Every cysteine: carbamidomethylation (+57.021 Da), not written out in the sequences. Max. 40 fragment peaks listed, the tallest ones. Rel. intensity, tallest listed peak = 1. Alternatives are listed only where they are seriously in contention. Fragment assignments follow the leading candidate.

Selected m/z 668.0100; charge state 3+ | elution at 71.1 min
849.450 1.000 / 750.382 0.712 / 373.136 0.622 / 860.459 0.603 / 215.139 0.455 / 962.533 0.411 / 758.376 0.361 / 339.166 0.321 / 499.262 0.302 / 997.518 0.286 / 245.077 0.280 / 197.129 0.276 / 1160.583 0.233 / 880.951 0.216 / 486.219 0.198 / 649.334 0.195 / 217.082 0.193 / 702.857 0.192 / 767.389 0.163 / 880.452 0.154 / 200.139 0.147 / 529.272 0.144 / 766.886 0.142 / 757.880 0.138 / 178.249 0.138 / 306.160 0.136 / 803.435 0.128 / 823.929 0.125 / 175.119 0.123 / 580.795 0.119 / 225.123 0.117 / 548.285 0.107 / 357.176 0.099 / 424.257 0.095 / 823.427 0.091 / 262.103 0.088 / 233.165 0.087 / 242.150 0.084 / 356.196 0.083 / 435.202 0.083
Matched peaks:
175.119: y(1)
803.435: y(8)
860.459: y(9)
997.518: y(10)
499.262: y(10)²⁺
1160.583: y(11)
580.795: y(11)²⁺
702.857: y(13)²⁺
766.886: y(14)²⁺
823.427: y(15)²⁺
880.452: y(16)²⁺
357.176: b(3)
757.880: y(14)-H2O²⁺
758.376: y(14)-NH3²⁺
225.123: b(2)-H2O
339.166: b(3)-H2O
215.139: a(2)
242.150: internal IQ
767.389: y(14)²⁺ iso1
823.929: y(15)²⁺ iso1
880.951: y(16)²⁺ iso1
Call: EINIQMIYHGGGATLQTR (prob. 0.99)
Modified residues: none | Elemental formula: C86H140N26O27S | Backbone bonds with an ion: 9 of 17 | Observed mass: 2001.008 Da | Residues the ladder does not order: E1-I2, M6-I7, G11-T17
Further peaks fit a co-eluting peptide: DEQIVTTLEMR, charge 2, m/z 667.84; its peaks: b(2) 245.077, y(2) 306.160, b(3) 373.136, y(3) 435.202, b(4) 486.219, y(4) 548.285, y(5) 649.334, y(6) 750.382, y(7) 849.450, y(8) 962.533

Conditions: In terms of species, the sample is from Moorella thermoacetica ATCC 39073. Recorded for this sample: strain: ATCC 39073. Peptides were produced with trypsin as the protease. Fragmentation: HCD; instrument: Orbitrap Fusion Lumos.